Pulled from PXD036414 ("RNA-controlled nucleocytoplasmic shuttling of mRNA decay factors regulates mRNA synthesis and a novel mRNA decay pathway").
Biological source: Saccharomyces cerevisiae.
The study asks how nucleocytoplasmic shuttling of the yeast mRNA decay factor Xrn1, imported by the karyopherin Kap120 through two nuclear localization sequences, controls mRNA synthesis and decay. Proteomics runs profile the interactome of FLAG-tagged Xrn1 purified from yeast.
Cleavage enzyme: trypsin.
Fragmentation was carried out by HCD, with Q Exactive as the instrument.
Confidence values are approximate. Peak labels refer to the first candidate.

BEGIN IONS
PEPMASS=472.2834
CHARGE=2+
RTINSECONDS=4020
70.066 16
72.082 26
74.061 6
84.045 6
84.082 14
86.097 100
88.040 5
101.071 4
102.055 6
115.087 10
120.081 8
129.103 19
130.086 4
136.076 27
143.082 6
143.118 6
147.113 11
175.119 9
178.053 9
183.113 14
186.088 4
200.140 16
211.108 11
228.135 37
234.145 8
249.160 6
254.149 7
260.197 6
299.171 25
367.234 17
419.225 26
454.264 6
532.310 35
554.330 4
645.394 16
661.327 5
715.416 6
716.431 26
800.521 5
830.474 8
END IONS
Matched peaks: 84.045 = Imm-Q-NH3; 84.082 = Imm-K-NH3; 86.097 = Imm-L/I; 101.071 = Imm-Q; 129.103 = y1-H2O; 130.086 = y1-NH3; 147.113 = y1; 186.088 = int. NA; 200.140 = a2; 211.108 = b2-NH3; 228.135 = b2; 234.145 = y2; 299.171 = b3; 419.225 = y4; 532.310 = y5; 645.394 = y6; 716.431 = y7; 830.474 = y8
Potential peptides:
1. LNALIGQSK (confidence 99%)
Modifications: none
Elemental formula: C41H74N12O13
Calculated mass: 942.5498 Da
Error: +2.6 ppm
Matched intensity: 64%
Backbone bonds with an ion: 7 of 8
From protein: Bud site selection protein 22 (BUD22, Q04347)
Position in protein: 200-208
Taxon: Saccharomyces cerevisiae
Precursor neutral mass: 942.552 Da
Order not shown by the fragments: G6-Q7